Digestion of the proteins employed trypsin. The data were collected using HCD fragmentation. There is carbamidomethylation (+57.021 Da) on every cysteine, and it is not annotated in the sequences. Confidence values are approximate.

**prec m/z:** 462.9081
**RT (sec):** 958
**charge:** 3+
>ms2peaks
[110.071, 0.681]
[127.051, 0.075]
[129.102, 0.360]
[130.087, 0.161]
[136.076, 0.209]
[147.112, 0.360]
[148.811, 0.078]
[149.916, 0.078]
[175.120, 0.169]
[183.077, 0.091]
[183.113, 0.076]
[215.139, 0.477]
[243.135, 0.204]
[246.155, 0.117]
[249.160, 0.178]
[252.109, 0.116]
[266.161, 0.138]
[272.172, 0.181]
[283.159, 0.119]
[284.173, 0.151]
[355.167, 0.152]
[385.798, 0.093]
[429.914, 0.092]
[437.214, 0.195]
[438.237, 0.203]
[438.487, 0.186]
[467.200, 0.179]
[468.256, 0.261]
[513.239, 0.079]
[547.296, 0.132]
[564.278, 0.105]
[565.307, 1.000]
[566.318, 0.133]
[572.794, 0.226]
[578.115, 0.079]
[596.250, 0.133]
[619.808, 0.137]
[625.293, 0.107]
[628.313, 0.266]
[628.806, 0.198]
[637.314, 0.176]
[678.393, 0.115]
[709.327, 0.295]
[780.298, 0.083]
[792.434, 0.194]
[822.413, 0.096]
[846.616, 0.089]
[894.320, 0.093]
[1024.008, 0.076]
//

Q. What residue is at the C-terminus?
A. The residue is lysine (K).

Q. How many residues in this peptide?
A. The peptide is 12 residues long.

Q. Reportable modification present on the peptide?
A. Negative.

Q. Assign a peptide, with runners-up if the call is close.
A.
1. IETNHNLPPSHK (almost certain, 99%)

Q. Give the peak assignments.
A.
  110.071 immonium H
  129.102 y1-H2O
  130.087 y1-NH3
  147.112 y1
  215.139 a2
  243.135 b2
  252.109 int. NH
  266.161 y2-H2O
  283.159 y5^2
  284.173 y2
  355.167 b6^2
  467.200 int. TNHN
  468.256 y4
  547.296 y5-H2O
  564.278 y10-NH3^2
  565.307 y5
  572.794 y10^2
  628.313 y11-H2O^2
  628.806 y11-NH3^2
  637.314 y11^2
  678.393 y6
  709.327 b6
  792.434 y7
  822.413 b7

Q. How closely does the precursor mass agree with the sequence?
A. The error is -1.9 ppm, given a calculated m/z of 462.9090.